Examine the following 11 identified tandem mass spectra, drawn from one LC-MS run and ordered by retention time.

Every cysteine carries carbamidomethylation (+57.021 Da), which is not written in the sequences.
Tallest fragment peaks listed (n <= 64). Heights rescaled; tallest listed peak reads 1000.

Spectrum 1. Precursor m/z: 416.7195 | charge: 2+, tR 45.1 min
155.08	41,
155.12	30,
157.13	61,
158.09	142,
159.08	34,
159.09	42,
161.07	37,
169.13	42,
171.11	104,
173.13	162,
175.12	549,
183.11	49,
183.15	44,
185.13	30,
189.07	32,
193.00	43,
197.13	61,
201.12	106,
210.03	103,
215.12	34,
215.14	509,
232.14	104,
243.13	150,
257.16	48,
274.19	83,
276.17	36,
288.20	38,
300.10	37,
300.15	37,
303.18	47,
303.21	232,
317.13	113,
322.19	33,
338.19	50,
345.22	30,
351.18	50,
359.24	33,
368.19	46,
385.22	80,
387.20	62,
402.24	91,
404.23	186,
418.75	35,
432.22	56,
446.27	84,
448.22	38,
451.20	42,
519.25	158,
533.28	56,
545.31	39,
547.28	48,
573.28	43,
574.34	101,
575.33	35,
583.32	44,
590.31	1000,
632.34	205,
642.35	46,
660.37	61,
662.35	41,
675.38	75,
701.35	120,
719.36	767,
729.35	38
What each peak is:
ion	m/z
y1-NH3	158.09
GM-CO internal	161.07
y1	175.12
GM internal	189.07
a2	215.14
b2	243.13
y2-NH3	257.16
y2	274.19
b3	300.15
GMQ internal	317.13
y3-NH3	385.22
y3	402.24
y4	533.28
y5-NH3	573.28
y5	590.31
ID: LEGMQVR (prob. 0.99)
Theoretical neutral mass: 831.4273 Da | Precursor mass error: -3.4 ppm | Matched intensity: 43% | Cleavages seen: 5 of 6 | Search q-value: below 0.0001 | Observed mass: 831.424 Da

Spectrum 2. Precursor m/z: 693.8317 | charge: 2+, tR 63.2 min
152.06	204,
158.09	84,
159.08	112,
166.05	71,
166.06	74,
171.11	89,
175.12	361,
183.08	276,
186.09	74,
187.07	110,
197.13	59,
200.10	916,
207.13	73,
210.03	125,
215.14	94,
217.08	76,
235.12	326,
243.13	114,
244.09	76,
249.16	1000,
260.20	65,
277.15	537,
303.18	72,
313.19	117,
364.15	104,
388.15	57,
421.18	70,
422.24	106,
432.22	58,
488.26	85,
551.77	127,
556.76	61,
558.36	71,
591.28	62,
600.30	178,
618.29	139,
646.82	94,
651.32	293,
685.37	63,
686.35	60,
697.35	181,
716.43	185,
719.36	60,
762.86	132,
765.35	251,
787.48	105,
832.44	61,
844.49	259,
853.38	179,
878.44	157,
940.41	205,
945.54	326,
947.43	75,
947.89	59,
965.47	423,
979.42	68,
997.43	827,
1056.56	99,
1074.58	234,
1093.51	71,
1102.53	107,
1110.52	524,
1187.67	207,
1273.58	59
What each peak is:
ion	m/z
y1-NH3	158.09
y1	175.12
a2	249.16
b2	277.15
y4	488.26
y5	651.32
y7	853.38
y8	940.41
y9-H2O	979.42
y9	997.43
y10	1110.52
y11	1273.58
ID: LYLGSSDYNQAR (prob. 0.90)
Theoretical neutral mass: 1385.6575 Da | Precursor mass error: -6.3 ppm | Matched intensity: 36% | Cleavages seen: 8 of 11 | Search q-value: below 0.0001 | Observed mass: 1385.649 Da
Apparently also in the isolation window: AQIETGAGTGQILK, charge 2, m/z 693.88; its peaks: b2 200.10, y2 260.20, b3 313.19, y5 558.36, b6 600.30, y7 716.43, y9 844.49, y10 945.54, y11 1074.58, y12 1187.67

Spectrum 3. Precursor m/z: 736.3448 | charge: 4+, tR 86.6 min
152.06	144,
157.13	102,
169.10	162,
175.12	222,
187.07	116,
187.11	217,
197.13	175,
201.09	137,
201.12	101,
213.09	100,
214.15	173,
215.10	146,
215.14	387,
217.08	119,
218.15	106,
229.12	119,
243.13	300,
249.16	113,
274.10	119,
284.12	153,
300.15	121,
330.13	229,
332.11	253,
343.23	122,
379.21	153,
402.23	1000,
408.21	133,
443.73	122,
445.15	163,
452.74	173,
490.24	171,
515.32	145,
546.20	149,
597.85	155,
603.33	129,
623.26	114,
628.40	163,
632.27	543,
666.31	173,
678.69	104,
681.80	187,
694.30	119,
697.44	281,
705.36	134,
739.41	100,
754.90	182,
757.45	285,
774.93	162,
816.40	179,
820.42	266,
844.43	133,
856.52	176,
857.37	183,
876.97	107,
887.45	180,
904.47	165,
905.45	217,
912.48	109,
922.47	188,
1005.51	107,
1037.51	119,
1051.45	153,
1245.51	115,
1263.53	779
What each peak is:
ion	m/z
a2	214.15
DDV internal	330.13
TDD internal	332.11
y3	379.21
DDVD internal	445.15
b10-H2O++	452.74
b5-NH3	490.24
b6-NH3	603.33
y5	623.26
y11++	632.27
y12++	681.80
y6	694.30
y7	857.37
b10-H2O	904.47
b10-NH3	905.45
b10	922.47
y9	1051.45
y11-H2O	1245.51
y11	1263.53
ID: QIGAHLSGSALTDDVDVPDGHYAEDTMK (prob. 0.90)
Theoretical neutral mass: 2941.3400 Da | Precursor mass error: +3.4 ppm | Matched intensity: 35% | Cleavages seen: 8 of 27 | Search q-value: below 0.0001 | Observed mass: 2941.350 Da
Apparently also in the isolation window: LEGGKGYLEDGTEVEIIPSAK, charge 3, m/z 735.71; its peaks: y2 218.15, b2 243.13, b3 300.15, y4 402.23, y5 515.32, y6 628.40, b7 705.36, y7 757.45, y8 856.52

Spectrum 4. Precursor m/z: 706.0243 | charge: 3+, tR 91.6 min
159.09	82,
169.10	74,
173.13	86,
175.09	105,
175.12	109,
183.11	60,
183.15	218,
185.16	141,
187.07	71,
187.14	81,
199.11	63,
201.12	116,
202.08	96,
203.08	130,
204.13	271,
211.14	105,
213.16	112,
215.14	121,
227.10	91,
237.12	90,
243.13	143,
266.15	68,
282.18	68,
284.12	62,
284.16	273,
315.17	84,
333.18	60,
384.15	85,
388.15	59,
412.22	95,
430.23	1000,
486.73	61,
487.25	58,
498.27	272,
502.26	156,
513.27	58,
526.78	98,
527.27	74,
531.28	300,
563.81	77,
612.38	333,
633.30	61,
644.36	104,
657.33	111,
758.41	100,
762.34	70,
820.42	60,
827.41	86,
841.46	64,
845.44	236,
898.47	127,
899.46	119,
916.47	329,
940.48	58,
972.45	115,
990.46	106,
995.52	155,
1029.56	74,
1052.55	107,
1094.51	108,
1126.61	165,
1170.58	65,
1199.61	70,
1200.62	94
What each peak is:
ion	m/z
a2	173.13
b2-H2O	183.11
PI-CO internal	183.15
GE internal	187.07
TL-CO internal	187.14
TP internal	199.11
b2	201.12
NS internal	202.08
y2	204.13
PI internal	211.14
TL internal	215.14
PE internal	227.10
PIA internal	282.18
PEG internal	284.12
b3-H2O	284.16
y3-H2O	315.17
y3	333.18
GENS internal	388.15
y4-H2O	412.22
y4	430.23
y5-H2O	513.27
y5	531.28
y11++	563.81
y6	644.36
y7	758.41
y8	845.44
y9	916.47
b10-H2O	972.45
b10	990.46
y10	1029.56
y11	1126.61
ID: ISTLGMGENSPIASNLTPEGK (prob. 0.99)
Theoretical neutral mass: 2115.0518 Da | Precursor mass error: -0.3 ppm | Matched intensity: 57% | Cleavages seen: 11 of 20 | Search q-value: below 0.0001 | Observed mass: 2115.051 Da

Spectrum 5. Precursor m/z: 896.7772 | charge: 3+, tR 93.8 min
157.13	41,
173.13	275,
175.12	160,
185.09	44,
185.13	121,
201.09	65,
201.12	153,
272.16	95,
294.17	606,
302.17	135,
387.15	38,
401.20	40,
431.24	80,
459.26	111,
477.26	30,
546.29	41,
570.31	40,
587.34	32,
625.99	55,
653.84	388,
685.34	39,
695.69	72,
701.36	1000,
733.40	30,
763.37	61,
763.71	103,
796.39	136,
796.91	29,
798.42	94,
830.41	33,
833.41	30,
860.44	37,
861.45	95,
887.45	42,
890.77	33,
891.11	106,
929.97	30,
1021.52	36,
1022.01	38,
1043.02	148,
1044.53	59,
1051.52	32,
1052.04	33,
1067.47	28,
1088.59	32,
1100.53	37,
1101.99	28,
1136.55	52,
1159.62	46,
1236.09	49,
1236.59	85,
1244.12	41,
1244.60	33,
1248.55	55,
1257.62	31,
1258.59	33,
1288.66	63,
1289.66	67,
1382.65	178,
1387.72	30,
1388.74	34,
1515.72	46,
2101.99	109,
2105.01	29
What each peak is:
ion	m/z
IA-CO internal	157.13
a2	173.13
y1	175.12
IA internal	185.13
AE internal	201.09
b2	201.12
b3	272.16
y5++	294.17
AEAD internal	387.15
b4	401.20
y4	431.24
y5-NH3	570.31
y5	587.34
y11++	653.84
y6-NH3	685.34
y14++	796.39
y7-NH3	798.42
y15++	860.44
prec-H2O+++	890.77
prec-NH3+++	891.11
y16-NH3++	929.97
y18-NH3++	1043.02
y18++	1051.52
y19-NH3++	1100.53
y22-NH3++	1236.09
y22-NH3++ 13C	1236.59
y22++	1244.60
b23++	1257.62
y11-H2O	1288.66
y11-H2O 13C	1289.66
b13	1382.65
b19	2101.99
ID: SIAEADPERQGLDMNFVLDRGQAR (prob. 0.90)
Theoretical neutral mass: 2687.3086 Da | Precursor mass error: +0.4 ppm | Matched intensity: 58% | Cleavages seen: 10 of 23 | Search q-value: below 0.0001 | Observed mass: 2687.310 Da

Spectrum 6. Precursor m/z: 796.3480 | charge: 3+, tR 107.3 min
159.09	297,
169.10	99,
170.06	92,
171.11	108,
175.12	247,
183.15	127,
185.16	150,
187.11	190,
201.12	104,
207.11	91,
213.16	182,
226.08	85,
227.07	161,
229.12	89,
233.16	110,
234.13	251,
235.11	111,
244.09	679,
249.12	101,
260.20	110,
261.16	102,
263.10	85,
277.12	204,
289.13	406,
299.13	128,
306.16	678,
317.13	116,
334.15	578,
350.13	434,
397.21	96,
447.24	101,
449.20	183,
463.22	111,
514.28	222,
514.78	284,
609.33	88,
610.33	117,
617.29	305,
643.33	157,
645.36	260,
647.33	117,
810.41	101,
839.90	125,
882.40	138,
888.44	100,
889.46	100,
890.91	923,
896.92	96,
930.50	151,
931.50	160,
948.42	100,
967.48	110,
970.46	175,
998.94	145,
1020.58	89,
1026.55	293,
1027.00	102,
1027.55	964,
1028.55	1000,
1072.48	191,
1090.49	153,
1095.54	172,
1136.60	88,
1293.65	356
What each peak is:
ion	m/z
imm W	159.09
y1	175.12
b2-H2O	226.08
b2-NH3	227.07
b2	244.09
AYD internal	350.13
y9++	617.29
y4	645.36
y14-NH3++	882.40
y14++	890.91
y15++	948.42
y16++	998.94
y17++	1072.48
ID: DQFTDPTAYDSWAEDWRQR (prob. 0.90)
Theoretical neutral mass: 2386.0251 Da | Precursor mass error: -1.2 ppm | Matched intensity: 28% | Cleavages seen: 7 of 18 | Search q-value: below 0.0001 | Observed mass: 2386.022 Da
Apparently also in the isolation window: WFIFNSPSNPTGAGYSRDELK, charge 3, m/z 796.05; its peaks: y2 260.20, b2 334.15, b3 447.24, y8 967.48, y10 1095.54, y12 1293.65

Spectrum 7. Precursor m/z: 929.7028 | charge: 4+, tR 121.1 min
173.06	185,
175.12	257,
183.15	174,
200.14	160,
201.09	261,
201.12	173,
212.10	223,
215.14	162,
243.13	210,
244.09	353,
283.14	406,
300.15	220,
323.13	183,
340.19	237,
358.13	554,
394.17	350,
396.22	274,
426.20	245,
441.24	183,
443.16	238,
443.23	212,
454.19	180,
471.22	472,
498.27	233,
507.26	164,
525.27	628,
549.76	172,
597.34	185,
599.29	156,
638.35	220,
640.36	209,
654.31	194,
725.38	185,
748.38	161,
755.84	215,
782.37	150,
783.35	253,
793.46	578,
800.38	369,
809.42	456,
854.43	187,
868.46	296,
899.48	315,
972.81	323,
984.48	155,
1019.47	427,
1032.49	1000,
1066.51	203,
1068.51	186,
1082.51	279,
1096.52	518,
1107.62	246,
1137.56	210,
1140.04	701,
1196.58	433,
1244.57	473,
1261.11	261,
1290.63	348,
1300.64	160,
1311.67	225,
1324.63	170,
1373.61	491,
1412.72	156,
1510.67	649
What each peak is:
ion	m/z
b2	173.06
y1	175.12
IS internal	201.12
PGG internal	212.10
TI internal	215.14
LE internal	243.13
b3	244.09
PGGA internal	283.14
LEP internal	340.19
b4	358.13
PGGAL internal	396.22
a5	443.23
b5-NH3	454.19
b5	471.22
PGGALE internal	525.27
b7-NH3	654.31
y12++	755.84
b8-H2O	782.37
b8-NH3	783.35
b8	800.38
y7	868.46
y27+++	972.81
y17++	1032.49
b12	1082.51
y19++	1096.52
y20++	1140.04
y21++	1196.58
y10	1244.57
y22++	1261.11
b14	1324.63
y11	1373.61
y12	1510.67
ID: DGANISLEPGGALELSGAPLETIHETCDEVNTHLR (prob. 0.99)
Theoretical neutral mass: 3714.7795 Da | Precursor mass error: +0.7 ppm | Matched intensity: 60% | Cleavages seen: 16 of 34 | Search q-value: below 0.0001 | Observed mass: 3714.782 Da

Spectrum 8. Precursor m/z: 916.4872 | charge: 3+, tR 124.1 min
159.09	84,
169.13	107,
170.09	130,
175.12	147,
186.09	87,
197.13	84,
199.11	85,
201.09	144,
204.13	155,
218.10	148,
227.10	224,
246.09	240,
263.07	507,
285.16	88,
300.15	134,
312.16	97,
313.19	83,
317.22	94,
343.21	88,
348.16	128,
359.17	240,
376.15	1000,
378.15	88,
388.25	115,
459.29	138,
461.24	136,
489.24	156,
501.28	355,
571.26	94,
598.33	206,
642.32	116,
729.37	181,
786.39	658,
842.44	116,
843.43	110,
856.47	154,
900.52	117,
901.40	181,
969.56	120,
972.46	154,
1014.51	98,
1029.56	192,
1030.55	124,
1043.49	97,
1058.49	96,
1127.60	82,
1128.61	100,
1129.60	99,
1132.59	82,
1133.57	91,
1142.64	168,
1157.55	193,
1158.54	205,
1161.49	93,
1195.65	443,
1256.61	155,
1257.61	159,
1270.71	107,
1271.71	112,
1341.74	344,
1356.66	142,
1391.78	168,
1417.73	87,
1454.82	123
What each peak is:
ion	m/z
imm W	159.09
b2-NH3	199.11
b3	313.19
b5	571.26
y11++	598.33
y8	856.47
y9	969.56
b19-H2O++	1014.51
b9	1058.49
b10	1157.55
y11	1195.65
b12	1356.66
y13	1391.78
ID: SKPEEGLWMVQAPVPEIGPDDVLIK (prob. 0.90)
Theoretical neutral mass: 2746.4252 Da | Precursor mass error: +5.3 ppm | Matched intensity: 18% | Cleavages seen: 8 of 24 | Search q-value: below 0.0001 | Observed mass: 2746.440 Da

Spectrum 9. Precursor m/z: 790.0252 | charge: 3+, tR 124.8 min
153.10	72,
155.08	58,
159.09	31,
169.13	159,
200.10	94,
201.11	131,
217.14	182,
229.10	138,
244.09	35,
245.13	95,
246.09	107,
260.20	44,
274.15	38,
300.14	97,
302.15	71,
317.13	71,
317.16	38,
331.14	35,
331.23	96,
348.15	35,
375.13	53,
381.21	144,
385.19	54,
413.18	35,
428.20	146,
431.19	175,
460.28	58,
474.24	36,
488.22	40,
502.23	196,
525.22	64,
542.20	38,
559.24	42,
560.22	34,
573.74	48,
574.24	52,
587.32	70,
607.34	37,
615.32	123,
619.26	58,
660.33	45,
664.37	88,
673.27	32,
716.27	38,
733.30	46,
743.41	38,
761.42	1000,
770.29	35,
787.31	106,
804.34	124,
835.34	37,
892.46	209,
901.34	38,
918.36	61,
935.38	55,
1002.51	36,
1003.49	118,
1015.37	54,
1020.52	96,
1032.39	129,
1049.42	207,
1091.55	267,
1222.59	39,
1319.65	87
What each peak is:
ion	m/z
PG internal	155.08
AQ internal	200.10
PM-CO internal	201.11
a2	217.14
PM internal	229.10
EN internal	244.09
b2	245.13
NM internal	246.09
y2	260.20
PMA internal	300.14
PGF internal	302.15
MNA internal	317.13
MAQ internal	331.14
y3	331.23
FEA internal	348.15
MEN internal	375.13
y7++	381.21
PMAQ internal	428.20
PGFE internal	431.19
y4	460.28
b4	488.22
PGFEA internal	502.23
PMAQM internal	559.24
y5	607.34
PGFEAL internal	615.32
b5	619.26
y12++	660.33
y6	664.37
b6-NH3	716.27
b6	733.30
y7-H2O	743.41
y7	761.42
b7-NH3	787.31
b7	804.34
y8	892.46
b8-NH3	918.36
b8	935.38
y9-H2O	1002.51
y9-NH3	1003.49
y9	1020.52
b9-NH3	1032.39
b9	1049.42
y10	1091.55
y11	1222.59
y12	1319.65
ID: LMENMNAMNPMAQMPGFEALK (prob. 0.99)
Theoretical neutral mass: 2367.0554 Da | Precursor mass error: -0.7 ppm | Matched intensity: 84% | Cleavages seen: 17 of 20 | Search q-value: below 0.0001 | Observed mass: 2367.054 Da

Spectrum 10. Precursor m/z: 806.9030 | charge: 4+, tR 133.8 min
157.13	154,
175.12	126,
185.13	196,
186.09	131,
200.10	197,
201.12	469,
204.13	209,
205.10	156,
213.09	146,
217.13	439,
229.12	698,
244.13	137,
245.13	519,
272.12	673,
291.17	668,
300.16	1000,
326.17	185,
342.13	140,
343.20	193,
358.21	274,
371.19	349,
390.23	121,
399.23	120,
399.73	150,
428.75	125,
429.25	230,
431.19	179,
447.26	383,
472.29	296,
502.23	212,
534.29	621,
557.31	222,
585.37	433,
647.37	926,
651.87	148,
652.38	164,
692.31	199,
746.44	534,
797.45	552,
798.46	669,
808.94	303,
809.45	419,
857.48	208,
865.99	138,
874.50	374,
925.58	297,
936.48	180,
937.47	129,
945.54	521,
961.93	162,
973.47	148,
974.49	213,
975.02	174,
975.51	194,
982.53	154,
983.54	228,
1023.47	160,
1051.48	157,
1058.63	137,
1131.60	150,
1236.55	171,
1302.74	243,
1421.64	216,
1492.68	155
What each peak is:
ion	m/z
LA-CO internal	157.13
LA internal	185.13
GQ internal	186.09
AQ internal	200.10
a2	201.12
y2	204.13
PF-CO internal	217.13
b2	229.12
SGV internal	244.13
PF internal	245.13
y3	291.17
b3	300.16
PFL internal	358.21
y4	390.23
y9-H2O++	428.75
PFLA internal	429.25
y5	447.26
b5	502.23
y6	534.29
PFLAQ internal	557.31
y7	647.37
y13++	651.87
y13++ 13C	652.38
y8	746.44
y9-NH3	857.48
y9	874.50
y10	945.54
b22++	961.93
y20-H2O++	982.53
y11	1058.63
y13	1302.74
ID: DLAMAGGAGQGGGAETHEVGGVPFLAQVLSGVSGK (prob. 0.90)
Theoretical neutral mass: 3223.5932 Da | Precursor mass error: -3.2 ppm | Matched intensity: 57% | Cleavages seen: 14 of 34 | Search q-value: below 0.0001 | Observed mass: 3223.583 Da

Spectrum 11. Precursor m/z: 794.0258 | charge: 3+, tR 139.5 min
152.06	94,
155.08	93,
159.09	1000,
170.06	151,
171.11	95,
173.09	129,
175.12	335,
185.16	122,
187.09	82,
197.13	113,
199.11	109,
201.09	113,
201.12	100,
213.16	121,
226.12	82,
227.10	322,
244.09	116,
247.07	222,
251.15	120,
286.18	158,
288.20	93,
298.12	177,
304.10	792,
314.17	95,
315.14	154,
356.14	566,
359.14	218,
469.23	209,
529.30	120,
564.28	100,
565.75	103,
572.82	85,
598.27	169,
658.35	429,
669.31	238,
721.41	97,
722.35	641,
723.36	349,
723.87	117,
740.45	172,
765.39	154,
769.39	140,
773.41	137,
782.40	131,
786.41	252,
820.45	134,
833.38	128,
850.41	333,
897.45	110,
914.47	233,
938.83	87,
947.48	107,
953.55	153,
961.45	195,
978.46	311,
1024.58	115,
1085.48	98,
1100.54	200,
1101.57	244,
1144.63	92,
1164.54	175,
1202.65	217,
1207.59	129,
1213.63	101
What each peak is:
ion	m/z
imm W	159.09
y1	175.12
b2	247.07
y2	288.20
b3	304.10
IEA internal	314.17
PEE internal	356.14
PEEI internal	469.23
y4	564.28
PEEIE internal	598.27
y6-CH4SO	658.35
PEEIEA internal	669.31
y6	722.35
y7-CH4SO	786.41
y7-NH3	833.38
y7	850.41
y8-CH4SO	914.47
y8-NH3	961.45
y8	978.46
y9-CH4SO	1100.54
y9	1164.54
y10-CH4SO	1213.63
ID: MDGMPEEIEALWQQGTEM[+15.9949]LR (prob. 0.90)
Theoretical neutral mass: 2379.0545 Da | Precursor mass error: +0.4 ppm | Matched intensity: 54% | Cleavages seen: 9 of 19 | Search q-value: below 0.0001 | Observed mass: 2379.056 Da

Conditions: Species in the dataset: Alteromonas macleodii and Ruegeria pomeroyi DSS-3. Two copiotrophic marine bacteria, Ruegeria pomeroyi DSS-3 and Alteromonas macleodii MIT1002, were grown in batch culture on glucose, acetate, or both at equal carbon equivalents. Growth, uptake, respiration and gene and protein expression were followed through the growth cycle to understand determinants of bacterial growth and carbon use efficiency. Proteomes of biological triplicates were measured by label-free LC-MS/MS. Recorded for this sample: strain: DSS-3; material: cells; medium: glucose + acetate. Protease: trypsin. Analysis was carried out on Orbitrap Fusion.